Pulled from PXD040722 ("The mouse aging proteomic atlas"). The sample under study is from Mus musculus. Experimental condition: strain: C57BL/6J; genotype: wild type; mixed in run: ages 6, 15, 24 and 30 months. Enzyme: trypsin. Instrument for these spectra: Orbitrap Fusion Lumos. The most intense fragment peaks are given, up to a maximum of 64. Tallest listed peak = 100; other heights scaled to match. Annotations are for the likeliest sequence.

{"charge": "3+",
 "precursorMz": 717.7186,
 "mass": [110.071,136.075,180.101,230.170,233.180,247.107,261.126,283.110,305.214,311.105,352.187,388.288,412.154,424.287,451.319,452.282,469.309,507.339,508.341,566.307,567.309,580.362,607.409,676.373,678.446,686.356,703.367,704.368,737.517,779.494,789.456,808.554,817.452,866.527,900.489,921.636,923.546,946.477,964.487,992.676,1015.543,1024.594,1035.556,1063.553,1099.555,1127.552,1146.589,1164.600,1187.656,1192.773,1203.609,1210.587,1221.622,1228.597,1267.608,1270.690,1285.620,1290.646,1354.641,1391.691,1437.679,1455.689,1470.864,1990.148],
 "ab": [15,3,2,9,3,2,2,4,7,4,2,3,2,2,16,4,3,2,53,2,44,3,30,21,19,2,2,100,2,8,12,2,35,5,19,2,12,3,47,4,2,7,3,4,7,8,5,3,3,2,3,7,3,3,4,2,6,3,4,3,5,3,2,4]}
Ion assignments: 110.071 (imm. H); 136.075 (imm. Y); 261.126 (IM(ox) internal); 283.110 (M(ox)Y-28 internal); 305.214 (whole tag); 311.105 (M(ox)Y internal); 412.154 (M(ox)YT internal); 424.287 (a1); 451.319 (y1); 452.282 (b1); 508.341 (y2); 567.309 (b2); 607.409 (y3); 676.373 (a3); 678.446 (y4); 686.356 (b3-18); 704.368 (b3); 779.494 (y5); 789.456 (a4); 817.452 (b4); 866.527 (y6); 900.489 (b5-64); 923.546 (y7); 946.477 (b5-18); 964.487 (b5); 1024.594 (y8); 1063.553 (b6-64); 1099.555 (a6); 1127.552 (b6); 1164.600 (b7-64); 1187.656 (y9); 1210.587 (b7-18); 1221.622 (b8-64); 1228.597 (b7); 1267.608 (b8-18); 1270.690 (y10-64); 1285.620 (b8); 1354.641 (b9-18); 1455.689 (b10-18)
Leading candidate: (tmtpro)-FDHIM(ox)YTGSTAVGK(tmtpro), 0.99
Modified residues: a TMTpro tag on the N-terminus, oxidation on M5 and a TMTpro tag on K14
Formula: C84[13C]14H153N19[15N]4O28S
Precursor error: +0.6 ppm
Intensity explained: 87%
Bond coverage: 13 of 13
From protein: Aldehyde dehydrogenase, dimeric NADP-preferring (Aldh3a1, P47739)
Measured neutral mass: 2150.134 Da
Stretches of unproven order: none